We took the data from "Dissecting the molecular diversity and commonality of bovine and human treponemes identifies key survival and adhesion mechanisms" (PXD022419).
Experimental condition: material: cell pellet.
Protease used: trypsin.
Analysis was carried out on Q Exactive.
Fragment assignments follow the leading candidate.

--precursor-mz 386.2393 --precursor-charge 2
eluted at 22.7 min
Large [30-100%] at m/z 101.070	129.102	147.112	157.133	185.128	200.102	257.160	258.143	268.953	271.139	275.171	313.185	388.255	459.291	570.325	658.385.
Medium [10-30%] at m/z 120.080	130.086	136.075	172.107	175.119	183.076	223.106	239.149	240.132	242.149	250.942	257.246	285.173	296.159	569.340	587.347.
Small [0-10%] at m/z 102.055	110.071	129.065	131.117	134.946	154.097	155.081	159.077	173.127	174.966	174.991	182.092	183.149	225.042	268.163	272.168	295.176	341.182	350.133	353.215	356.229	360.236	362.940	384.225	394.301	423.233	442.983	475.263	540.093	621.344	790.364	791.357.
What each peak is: imm. Q (101.070), y1-H2O (129.102), y1-NH3 (130.086), y1 (147.112), a2 (157.133), int(AQ-CO) (172.107), b2 (185.128), int(AQ) (200.102), int(LQ) (242.149), y2-H2O (257.160), y2-NH3 (258.143), int(AQA) (271.139), y2 (275.171), b3-H2O (295.176), b3-NH3 (296.159), b3 (313.185), a4 (356.229), b4 (384.225), y3 (388.255), y4 (459.291), y5-NH3 (570.325), y5 (587.347), y6 (658.385)
Proposed peptides:
1) IAQALQK (prob. 99%)
Calculated monoisotopic mass: 770.4650 Da
Precursor mass error: -1.3 ppm
Share of listed intensity explained: 72%
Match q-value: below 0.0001
Residues the ladder does not order: none